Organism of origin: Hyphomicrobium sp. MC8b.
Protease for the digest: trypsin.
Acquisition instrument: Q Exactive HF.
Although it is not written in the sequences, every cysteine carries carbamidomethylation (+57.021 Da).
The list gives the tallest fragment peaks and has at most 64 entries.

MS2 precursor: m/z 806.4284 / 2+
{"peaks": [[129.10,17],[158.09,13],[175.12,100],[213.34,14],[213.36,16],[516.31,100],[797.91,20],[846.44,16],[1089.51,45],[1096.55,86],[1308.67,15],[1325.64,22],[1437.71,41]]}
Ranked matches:
- VGLPRNESQDLVER | fairly high
Calculated monoisotopic mass: 1610.8376 Da
Precursor mass error: +2.9 ppm
Explained intensity: 94%
Order not fixed by the main ion series: V1-R5, N6-E7, S8-D10, L11-V12
Annotated peaks: 129.10 [a2], 158.09 [y1-NH3], 175.12 [y1], 516.31 [y4], 797.91 [parent-NH3 2+], 846.44 [y7], 1089.51 [y9], 1096.55 [b10], 1308.67 [b12], 1325.64 [y11-NH3], 1437.71 [b13]